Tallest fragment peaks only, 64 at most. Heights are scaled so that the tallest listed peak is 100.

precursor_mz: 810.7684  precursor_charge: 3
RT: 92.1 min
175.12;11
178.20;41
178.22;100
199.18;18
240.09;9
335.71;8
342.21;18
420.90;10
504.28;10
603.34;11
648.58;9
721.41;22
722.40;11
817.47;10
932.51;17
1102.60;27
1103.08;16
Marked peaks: 175.12 -> y1 +R, 504.28 -> y4 +ESI, 603.34 -> y5 +V, 817.47 -> y7 +TL, 932.51 -> y8 +D, 1102.60 -> y10 +GL, 721.41 -> y12++ +PK(+114.04), 342.21 -> b3 +LLD, 199.18 -> a2
Call: LLDYLQENPK(+114.04)GLDTLVESIR
Probability: 0.90
Modifications: a diglycine remnant of ubiquitin on K10
Formula: C107H176N28O36
Calculated monoisotopic mass: 2429.2802 Da
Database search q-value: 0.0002
Protein match: B-cell lymphoma/leukemia 10 (BCL10, O95999)
Taxon: Homo sapiens
Precursor neutral mass: 2429.283 Da

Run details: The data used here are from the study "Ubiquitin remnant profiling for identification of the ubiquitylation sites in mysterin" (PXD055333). Organism(s): Homo sapiens. The sample: strain: HEK293T; material: cells; genotype: mysterin ATPase mutant (K2426A/K2775A) overexpression; extract: K-ε-GG ubiquitin remnant peptide enrichment. Digestion protease: trypsin. The instrument in this experiment was Orbitrap Fusion Lumos; ions were fragmented by HCD.